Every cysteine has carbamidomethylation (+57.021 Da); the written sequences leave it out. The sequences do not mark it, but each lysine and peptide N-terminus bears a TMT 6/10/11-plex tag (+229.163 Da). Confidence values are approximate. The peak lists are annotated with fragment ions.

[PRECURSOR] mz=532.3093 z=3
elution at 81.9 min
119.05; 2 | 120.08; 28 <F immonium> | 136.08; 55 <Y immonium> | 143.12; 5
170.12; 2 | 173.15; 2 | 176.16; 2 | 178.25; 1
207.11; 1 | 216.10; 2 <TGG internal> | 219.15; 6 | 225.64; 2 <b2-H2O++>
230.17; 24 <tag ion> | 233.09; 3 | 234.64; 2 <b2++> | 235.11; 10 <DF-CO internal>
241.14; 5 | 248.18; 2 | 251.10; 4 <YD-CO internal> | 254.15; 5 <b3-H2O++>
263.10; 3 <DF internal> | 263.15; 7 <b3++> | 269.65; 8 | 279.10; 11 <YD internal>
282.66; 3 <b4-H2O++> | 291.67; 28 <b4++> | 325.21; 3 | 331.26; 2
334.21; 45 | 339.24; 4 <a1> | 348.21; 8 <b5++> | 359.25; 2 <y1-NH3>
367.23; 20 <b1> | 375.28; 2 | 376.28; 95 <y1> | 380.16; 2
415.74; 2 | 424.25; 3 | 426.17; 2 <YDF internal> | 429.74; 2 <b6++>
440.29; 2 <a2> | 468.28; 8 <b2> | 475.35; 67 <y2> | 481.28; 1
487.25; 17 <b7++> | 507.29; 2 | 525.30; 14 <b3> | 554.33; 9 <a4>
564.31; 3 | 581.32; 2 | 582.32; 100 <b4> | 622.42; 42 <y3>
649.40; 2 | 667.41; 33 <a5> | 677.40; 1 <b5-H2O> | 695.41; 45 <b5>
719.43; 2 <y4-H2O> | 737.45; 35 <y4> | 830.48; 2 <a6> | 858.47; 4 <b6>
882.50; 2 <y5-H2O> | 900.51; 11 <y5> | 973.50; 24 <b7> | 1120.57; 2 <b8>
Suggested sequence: HTGGIYDFVK - 0.99
Mods: only the fixed ones; Formula: C69[13C]8H117N15[15N]2O19; Theoretical neutral mass: 1593.8921 Da; Precursor error: +8.8 ppm; Bonds covered: 9 of 9; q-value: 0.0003; Protein match: DNA gyrase subunit B (gyrB, B8FXX0); Position in protein: 229-238; Taxon: Desulfitobacterium hafniense; Precursor neutral mass: 1593.906 Da; Cleavage: one end was not made by the enzyme; Order not shown by the fragments: none

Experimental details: Origin (species): Desulfitobacterium hafniense DCB-2. Experimental condition: strain: DCB-2; material: cells; extract: OFF-Gel peptide fraction; fraction: 09. The digest was prepared with trypsin. Data were collected with HCD fragmentation on Orbitrap Fusion Lumos.